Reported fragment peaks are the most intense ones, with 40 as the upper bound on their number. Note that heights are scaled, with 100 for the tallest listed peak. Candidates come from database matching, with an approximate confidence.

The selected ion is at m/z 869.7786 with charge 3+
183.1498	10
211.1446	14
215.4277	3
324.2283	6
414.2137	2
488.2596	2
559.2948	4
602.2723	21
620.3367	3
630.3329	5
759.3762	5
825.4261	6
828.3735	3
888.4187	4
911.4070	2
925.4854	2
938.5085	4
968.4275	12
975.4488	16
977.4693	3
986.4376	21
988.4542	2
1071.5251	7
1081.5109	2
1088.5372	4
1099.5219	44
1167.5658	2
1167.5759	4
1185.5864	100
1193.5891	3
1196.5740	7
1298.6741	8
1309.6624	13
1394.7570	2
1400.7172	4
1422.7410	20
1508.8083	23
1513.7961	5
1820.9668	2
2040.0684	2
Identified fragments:
- y(4), 488.2596
- y(5), 559.2948
- y(6), 630.3329
- y(7), 759.3762
- y(8), 888.4187
- y(9), 975.4488
- y(10), 1088.5372
- y(11), 1185.5864
- y(12), 1298.6741
- y(14), 1508.8083
- b(5), 602.2723
- b(7), 828.3735
- b(9), 986.4376
- b(10), 1099.5219
- b(11), 1196.5740
- b(12), 1309.6624
- b(13), 1422.7410
- y(11)-H2O, 1167.5759
- b(8)-H2O, 911.4070
- b(9)-H2O, 968.4275
- b(10)-H2O, 1081.5109
- a(10), 1071.5251
- a(13), 1394.7570
- int LP-CO, 183.1498
- int LP, 211.1446
- int LPL, 324.2283
Proposed peptide: RC[Carbamidomethyl]VADPETGLPLLPISEEAAQNAR
How sure: near certain, 99%
Intensity explained: 89%; Cleavages seen: 14 of 23; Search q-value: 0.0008; Source protein: Plectin isoform X1 (plecb, A0A8M9PDC8); Position in protein: 4259-4282; Precursor neutral mass: 2606.314 Da; Order taken from the database: R1-D5, P6-E7, T8-G9, Q21-R24

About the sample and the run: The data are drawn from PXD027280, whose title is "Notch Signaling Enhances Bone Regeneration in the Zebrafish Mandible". Source organism: Danio rerio. Sample details: material: regenerating mandible tissue. The sample was digested using trypsin. Spectra were acquired on Q Exactive HF. Fragment peaks have been charge-reduced to 1+ wherever their charge could be determined.